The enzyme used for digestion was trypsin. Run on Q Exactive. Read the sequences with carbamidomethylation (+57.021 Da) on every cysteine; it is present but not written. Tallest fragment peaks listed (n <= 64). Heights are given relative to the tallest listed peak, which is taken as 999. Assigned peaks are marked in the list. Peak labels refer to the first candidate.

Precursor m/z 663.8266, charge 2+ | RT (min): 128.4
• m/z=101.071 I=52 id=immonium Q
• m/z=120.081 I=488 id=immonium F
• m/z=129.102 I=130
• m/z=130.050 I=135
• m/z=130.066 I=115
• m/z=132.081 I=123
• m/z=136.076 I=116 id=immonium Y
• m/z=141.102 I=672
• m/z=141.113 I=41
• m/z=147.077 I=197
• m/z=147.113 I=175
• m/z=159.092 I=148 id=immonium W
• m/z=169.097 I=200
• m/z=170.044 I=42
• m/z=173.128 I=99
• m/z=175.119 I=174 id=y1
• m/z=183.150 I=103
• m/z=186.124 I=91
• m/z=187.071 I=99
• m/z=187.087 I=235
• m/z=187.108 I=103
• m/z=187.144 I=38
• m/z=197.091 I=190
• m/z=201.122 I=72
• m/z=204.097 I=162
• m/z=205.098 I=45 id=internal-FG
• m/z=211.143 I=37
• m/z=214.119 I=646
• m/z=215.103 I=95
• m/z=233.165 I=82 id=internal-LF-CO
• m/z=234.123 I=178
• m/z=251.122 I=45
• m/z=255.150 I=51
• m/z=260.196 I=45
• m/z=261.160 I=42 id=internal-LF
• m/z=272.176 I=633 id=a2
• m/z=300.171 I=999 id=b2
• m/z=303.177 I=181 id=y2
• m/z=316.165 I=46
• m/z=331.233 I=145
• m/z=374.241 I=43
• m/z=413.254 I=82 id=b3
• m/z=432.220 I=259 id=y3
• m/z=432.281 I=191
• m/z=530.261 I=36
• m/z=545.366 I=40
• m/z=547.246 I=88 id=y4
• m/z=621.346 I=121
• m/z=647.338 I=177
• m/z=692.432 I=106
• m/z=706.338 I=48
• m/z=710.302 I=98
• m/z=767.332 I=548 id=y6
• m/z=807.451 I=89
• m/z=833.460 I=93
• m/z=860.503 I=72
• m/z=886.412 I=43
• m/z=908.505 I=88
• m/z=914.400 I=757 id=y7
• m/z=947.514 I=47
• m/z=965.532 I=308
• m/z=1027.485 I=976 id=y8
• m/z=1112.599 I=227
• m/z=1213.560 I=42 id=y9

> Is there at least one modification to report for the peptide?
None.

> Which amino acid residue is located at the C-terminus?
R, that is, arginine.

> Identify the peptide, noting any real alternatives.
#1 LWLFGYDEQR	0.99
Probable co-eluting peptide: VNFGTDFLTAIK (2+, m/z 663.36): y1 (147.113), b2 (214.119), y2 (260.196), y3 (331.233), y4 (432.281), y5 (545.366), y6 (692.432), y8 (908.505), y9 (965.532), y10 (1112.599)